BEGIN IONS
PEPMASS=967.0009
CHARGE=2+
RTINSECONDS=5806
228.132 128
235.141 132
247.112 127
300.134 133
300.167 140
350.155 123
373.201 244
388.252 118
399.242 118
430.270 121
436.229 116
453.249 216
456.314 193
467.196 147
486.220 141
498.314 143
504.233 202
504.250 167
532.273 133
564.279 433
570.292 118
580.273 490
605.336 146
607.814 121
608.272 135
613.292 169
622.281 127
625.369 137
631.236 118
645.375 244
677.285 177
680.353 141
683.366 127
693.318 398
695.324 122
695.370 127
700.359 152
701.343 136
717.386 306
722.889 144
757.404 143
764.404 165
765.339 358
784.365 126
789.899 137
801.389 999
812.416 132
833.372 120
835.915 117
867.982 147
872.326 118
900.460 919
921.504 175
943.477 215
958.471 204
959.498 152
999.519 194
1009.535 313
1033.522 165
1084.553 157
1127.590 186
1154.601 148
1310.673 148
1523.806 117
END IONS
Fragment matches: 801.389 y6, 900.460 y7, 999.519 y8, 1127.590 y9, 564.279 b5, 693.318 b6, 1033.522 b9, 784.365 y6-NH3, 958.471 precursor-NH3^2, 453.249 internal PINQ, 695.370 internal PINQEL
Top candidate: [Gln->pyro-Glu]-QPINQELQVVTNYFTR - 0.90
Molecular formula: C87H133N23O27
Mass error: +6.8 ppm
Share of listed intensity explained: 32%
Backbone bonds with an ion: 6 of 15
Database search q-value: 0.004

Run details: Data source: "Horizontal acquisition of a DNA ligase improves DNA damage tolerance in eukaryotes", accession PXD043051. The sample is from Adineta vaga. Sample conditions: material: whole animal soluble protein extract. The proteins were cleaved with trypsin. The peptides were measured on timsTOF Pro.